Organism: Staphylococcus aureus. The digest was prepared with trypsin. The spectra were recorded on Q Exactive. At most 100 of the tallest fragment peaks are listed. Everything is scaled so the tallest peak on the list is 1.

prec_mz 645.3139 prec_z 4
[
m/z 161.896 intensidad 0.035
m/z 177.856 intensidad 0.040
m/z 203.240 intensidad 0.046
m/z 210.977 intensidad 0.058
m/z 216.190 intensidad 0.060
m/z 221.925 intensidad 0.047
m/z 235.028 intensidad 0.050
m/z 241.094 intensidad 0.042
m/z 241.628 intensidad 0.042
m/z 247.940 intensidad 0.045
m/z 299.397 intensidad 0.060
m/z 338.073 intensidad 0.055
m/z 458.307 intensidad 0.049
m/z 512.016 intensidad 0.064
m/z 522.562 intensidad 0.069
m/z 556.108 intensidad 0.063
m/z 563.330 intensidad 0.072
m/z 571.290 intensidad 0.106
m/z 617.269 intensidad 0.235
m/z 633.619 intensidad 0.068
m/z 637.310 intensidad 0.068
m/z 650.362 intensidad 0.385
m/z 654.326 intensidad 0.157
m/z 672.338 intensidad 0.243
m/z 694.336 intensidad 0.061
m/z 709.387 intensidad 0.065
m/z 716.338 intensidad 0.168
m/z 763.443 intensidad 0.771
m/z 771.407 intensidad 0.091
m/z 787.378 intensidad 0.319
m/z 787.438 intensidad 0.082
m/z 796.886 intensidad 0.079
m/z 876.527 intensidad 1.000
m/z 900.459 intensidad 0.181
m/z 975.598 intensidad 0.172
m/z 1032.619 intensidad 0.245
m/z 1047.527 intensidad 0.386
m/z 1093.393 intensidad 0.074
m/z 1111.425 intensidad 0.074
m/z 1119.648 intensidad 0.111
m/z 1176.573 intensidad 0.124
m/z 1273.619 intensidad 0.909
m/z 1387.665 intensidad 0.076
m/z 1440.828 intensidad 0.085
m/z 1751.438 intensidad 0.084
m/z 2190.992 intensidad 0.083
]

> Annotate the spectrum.
617.27 is y5+; 716.34 is y6+ +V; 787.38 is y7+ +A; 900.46 is y8+ +L; 1047.53 is y9+ +F; 1176.57 is y10+ +E; 1273.62 is y11+ +P; 637.31 is y11++; 1387.67 is y12+ +N; 694.34 is y12++; 571.29 is b5+; 672.34 is b6+ +T; 771.41 is b7+ +V; 654.33 is b6-H2O+

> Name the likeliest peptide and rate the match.
DKMPVTVSEGFNPEFLAVMSHDK
Chance of being right: 0.99
Could also be: none in contention
Likely co-fragmented peptide: GNSGVILSQLFR (2+), giving 563.33 is y4+; 650.36 is y5+; 763.44 is y6+; 876.53 is y7+; 975.60 is y8+; 1032.62 is y9+; 1119.65 is y10+